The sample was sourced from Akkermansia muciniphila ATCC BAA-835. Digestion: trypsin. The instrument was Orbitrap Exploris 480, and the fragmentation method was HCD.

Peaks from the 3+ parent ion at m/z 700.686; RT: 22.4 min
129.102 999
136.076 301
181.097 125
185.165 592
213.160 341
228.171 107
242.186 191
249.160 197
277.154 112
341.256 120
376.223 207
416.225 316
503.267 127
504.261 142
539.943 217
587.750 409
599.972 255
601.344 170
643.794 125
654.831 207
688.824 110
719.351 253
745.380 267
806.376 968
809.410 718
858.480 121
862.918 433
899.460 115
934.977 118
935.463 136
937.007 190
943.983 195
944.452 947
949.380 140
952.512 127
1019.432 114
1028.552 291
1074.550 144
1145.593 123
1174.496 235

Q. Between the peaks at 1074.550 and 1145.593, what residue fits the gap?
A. The gap amounts to 71.043; the matching residue is alanine (A) at residue mass 71.037.

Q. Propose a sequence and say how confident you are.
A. VIYLC(+71.04)EYATDEKGKPSGR (prob. 0.90)

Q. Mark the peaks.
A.
  136.076 Y immonium
  185.165 a2
  213.160 b2
  249.160 internal-IY-CO
  277.154 internal-IY
  376.223 b3
  416.225 y4
  601.344 y6
  654.831 y12²⁺
  719.351 y13²⁺
  806.376 y14²⁺
  858.480 y8
  862.918 y15²⁺
  944.452 y16²⁺
  1074.550 y10
  1145.593 y11

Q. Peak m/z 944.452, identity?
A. m/z 944.452 is y16²⁺: the last 16 residues (YLCEYATDEKGKPSGR), charge 2+.

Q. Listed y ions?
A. y4, y6, y8, y10, y11, y12, y13, y14, y15 and y16.

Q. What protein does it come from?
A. Putative ATP/GTP-binding protein (Amuc_0066, B2ULC2), residues 192 to 209.